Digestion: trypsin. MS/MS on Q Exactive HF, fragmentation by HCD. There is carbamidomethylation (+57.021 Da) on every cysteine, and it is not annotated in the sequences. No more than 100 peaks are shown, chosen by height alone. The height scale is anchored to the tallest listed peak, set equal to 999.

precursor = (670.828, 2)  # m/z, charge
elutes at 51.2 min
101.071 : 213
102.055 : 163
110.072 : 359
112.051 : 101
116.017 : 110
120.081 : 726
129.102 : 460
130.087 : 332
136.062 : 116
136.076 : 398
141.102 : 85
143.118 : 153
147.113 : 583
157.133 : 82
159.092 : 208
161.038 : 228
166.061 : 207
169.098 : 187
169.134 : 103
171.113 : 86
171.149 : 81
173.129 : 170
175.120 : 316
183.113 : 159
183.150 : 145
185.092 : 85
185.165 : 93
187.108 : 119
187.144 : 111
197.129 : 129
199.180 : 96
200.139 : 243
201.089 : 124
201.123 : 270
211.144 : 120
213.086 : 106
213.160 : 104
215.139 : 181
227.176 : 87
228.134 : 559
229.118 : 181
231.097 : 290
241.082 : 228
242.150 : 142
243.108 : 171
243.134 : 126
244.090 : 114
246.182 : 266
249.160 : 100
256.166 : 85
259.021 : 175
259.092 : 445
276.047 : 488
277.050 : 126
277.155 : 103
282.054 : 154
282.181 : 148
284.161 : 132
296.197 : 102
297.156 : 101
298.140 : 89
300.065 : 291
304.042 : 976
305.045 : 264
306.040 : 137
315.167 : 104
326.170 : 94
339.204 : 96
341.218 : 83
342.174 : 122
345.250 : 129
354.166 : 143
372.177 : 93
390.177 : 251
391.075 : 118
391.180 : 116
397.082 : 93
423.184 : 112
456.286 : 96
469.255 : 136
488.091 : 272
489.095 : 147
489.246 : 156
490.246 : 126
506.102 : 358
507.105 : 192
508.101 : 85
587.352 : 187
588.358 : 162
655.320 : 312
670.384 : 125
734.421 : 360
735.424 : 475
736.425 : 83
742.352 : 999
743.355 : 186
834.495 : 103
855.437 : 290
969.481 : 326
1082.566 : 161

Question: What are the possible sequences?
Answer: EELNISGEFFR (prob. 99%)

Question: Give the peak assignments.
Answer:
a1 102.055
immonium F 120.081
y1 175.120
a2 231.097
b2-H2O 241.082
b2 259.092
internal NIS-H2O 297.156
internal NIS 315.167
internal LNI 341.218
b3-H2O 354.166
b3 372.177
y3 469.255
y5 655.320
y6 742.352
y6 M+1 743.355
y7 855.437
y8 969.481
y9 1082.566

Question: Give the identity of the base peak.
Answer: At m/z 742.352 the ion is y6, which denotes the last 6 residues (SGEFFR), charge 1+.

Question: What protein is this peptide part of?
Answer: Large ribosomal subunit protein uL13A (RPL16A, P26784), residues 39 to 49.

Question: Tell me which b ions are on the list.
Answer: b2 and b3.

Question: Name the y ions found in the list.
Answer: y1, y3, y5, y6, y7, y8 and y9.